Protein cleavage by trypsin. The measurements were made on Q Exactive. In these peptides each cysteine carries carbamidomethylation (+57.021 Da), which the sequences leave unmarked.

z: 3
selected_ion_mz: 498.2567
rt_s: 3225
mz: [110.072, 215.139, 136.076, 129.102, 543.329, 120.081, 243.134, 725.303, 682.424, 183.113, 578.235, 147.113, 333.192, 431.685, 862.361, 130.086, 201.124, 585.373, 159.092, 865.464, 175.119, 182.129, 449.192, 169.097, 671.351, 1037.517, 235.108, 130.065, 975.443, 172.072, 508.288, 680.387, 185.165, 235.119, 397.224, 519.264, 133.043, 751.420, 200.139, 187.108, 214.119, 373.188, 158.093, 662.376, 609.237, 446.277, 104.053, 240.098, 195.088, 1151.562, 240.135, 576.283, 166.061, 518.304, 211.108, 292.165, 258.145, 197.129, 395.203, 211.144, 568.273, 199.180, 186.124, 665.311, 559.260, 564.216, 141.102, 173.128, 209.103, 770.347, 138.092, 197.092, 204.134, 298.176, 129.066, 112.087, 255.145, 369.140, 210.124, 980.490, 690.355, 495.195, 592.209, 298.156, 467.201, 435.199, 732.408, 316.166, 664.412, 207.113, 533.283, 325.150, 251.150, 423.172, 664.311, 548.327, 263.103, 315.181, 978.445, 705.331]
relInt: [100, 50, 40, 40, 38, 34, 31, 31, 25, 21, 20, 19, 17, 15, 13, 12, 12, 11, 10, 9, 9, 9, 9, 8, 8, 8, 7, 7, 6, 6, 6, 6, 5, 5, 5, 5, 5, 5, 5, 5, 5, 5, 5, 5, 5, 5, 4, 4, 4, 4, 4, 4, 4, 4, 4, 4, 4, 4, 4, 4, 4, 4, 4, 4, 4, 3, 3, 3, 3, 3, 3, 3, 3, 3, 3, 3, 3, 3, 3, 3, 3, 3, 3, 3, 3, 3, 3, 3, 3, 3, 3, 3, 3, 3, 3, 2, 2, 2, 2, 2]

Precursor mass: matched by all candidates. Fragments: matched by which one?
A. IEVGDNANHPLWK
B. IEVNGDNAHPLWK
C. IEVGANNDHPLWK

IEVNGDNAHPLWK (B). Compare the matched b and y ions: 9 for A, 13 for B and 8 for C.

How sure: very high
Interpreted peaks:
mz,ion
110.072,immonium H
215.139,a_2
129.102,y_1-H2O
543.329,y_4
243.134,b_2
147.113,y_1
333.192,y_2
130.086,y_1-NH3
159.092,immonium W
865.464,y_7
1037.517,y_9
172.072,internal NG
680.387,y_5
235.119,internal HP
397.224,internal PLW
519.264,y_9++
751.420,y_6
214.119,internal VN
446.277,y_3
1151.562,y_10
576.283,y_10++
211.144,internal PL
186.124,internal VN-CO
665.311,b_12-NH3++
209.103,internal AH
980.490,y_8
316.166,y_2-NH3
315.181,y_2-H2O